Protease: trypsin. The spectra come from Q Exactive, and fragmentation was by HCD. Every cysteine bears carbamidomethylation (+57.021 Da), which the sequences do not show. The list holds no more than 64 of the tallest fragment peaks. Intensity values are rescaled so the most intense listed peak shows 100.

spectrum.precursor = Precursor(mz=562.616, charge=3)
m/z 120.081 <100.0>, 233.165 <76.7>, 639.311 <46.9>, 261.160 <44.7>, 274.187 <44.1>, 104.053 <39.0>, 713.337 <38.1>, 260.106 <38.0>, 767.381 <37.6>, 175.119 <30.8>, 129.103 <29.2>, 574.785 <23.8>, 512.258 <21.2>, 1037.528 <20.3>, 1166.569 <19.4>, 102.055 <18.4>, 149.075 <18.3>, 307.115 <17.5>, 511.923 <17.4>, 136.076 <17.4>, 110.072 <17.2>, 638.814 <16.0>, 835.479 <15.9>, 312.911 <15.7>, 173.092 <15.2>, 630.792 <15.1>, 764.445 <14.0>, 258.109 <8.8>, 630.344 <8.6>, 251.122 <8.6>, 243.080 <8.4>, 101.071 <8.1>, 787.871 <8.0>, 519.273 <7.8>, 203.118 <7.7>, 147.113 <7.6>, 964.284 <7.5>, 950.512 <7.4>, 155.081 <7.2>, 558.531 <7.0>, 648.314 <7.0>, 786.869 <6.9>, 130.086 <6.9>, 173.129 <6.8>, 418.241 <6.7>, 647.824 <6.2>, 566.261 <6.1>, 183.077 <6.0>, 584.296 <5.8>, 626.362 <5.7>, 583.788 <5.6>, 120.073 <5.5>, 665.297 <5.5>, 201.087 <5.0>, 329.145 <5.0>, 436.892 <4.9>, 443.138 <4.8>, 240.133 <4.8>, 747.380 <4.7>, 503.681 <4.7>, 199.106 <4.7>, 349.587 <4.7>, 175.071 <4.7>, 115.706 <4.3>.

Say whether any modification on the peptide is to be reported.
No, none to report.

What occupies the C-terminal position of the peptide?
R, that is, arginine.

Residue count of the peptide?
It has 14 residues.

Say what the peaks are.
175.119	y1 +R
764.445	y6
835.479	y7 +A
418.241	y7(2+)
950.512	y8 +D
1037.528	y9 +S
519.273	y9(2+)
1166.569	y10 +E
583.788	y10(2+)
647.824	y11(2+) +Q
713.337	y12(2+) +M
786.869	y13(2+) +F
261.160	b2 +IF
574.785	y10-H2O(2+)
638.814	y11-H2O(2+)
639.311	y11-NH3(2+)
233.165	a2
258.109	QE internal
260.106	MQ internal
101.071	imm. Q
102.055	imm. E
104.053	imm. M
120.081	imm. F

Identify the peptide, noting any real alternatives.
IFMQESDASNFLKR (very high)

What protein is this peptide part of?
Unique cartilage matrix-associated protein (Ucma, Q14BU0), residues 47 to 60.

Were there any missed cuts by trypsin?
1 left uncut: after K13.

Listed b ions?
b2.

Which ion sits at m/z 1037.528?
What appears at m/z 1037.528 is y9, namely the last 9 residues (SDASNFLKR), charge 1+.